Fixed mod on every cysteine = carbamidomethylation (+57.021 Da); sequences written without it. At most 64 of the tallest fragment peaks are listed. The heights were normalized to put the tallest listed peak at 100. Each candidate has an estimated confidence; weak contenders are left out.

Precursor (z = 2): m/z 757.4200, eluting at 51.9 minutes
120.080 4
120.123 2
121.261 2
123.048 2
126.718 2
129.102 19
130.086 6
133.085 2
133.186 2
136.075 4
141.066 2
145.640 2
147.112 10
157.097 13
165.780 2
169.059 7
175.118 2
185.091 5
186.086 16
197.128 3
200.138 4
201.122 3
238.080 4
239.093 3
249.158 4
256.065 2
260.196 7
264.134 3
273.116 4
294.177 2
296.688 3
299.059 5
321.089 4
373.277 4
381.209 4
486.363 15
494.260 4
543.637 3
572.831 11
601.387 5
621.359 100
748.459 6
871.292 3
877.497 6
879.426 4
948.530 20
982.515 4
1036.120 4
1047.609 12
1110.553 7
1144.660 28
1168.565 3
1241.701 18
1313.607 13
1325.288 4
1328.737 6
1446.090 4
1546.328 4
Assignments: y1 +K = 147.11 | y2 +L = 260.20 | y3 +L = 373.28 | y4 +L = 486.36 | y5 +N[Deamidated] = 601.39 | y6 +F = 748.46 | y7 +E = 877.50 | y8 +A = 948.53 | y9 +V = 1047.61 | y10 +P = 1144.66 | y10++ = 572.83 | y11 +P = 1241.70 | y11++ = 621.36 | y12 +S = 1328.74 | b2 +GQ = 186.09 | b3 +S = 273.12 | y1-H2O = 129.10 | y1-NH3 = 130.09 | b2-NH3 = 169.06 | SP-CO internal = 157.10 | SP internal = 185.09 | PV internal = 197.13 | PPV internal = 294.18 | SPPV internal = 381.21 | PPVAE internal = 494.26 | imm. F = 120.08
Top hit: GQSPPVAEFN[Deamidated]LLLK 0.90
Modified residues: deamidation on N10
Monoisotopic mass: 1512.8188 Da
Mass error: +4.4 ppm
Intensity explained: 76%
Measured neutral mass: 1512.825 Da

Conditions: Biological source: Homo sapiens. Proteolysis: trypsin. Fragmentation type: HCD.